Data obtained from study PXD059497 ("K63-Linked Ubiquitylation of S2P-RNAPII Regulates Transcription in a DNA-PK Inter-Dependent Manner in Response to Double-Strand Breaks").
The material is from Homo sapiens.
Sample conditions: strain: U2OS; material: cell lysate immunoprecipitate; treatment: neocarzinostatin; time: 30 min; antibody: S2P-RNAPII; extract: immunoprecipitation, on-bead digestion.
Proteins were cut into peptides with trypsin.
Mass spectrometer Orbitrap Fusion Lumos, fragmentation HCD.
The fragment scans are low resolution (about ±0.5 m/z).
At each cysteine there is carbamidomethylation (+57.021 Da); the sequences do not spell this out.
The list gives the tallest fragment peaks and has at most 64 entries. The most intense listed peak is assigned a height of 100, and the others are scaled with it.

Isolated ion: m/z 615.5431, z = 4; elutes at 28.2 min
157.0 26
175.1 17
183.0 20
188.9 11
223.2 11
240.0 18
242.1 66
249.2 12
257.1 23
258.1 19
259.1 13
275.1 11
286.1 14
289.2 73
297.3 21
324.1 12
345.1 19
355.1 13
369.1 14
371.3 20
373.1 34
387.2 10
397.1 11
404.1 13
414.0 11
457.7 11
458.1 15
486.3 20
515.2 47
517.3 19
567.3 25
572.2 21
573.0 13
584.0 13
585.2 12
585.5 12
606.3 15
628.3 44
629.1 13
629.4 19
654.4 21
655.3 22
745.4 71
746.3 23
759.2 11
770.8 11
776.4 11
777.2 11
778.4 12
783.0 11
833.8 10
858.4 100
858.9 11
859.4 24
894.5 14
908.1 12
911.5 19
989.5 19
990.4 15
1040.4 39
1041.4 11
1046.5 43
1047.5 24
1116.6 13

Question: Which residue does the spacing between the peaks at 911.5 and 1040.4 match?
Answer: A difference of 128.9 is observed; it matches glutamate (E), residue mass 129.0.

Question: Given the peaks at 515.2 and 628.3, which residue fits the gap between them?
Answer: Gap 113.1: leucine or isoleucine (L/I), residue mass 113.1.

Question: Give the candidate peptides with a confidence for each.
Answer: KQEELMQQYLKEQESYDNR
Reliability: 0.99

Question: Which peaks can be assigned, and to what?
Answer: 289.2 is y2, 515.2 is b4, 628.3 is b5, 1040.4 is y8, 567.3 is y4, 257.1 is b2, 654.4 is y5, 911.5 is y7, 175.1 is y1, 369.1 is b3-NH3, 404.1 is y3, 1041.4 is y8 M+1, 387.2 is y3-NH3

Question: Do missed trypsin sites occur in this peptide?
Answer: 2 in total, after K1 and K11.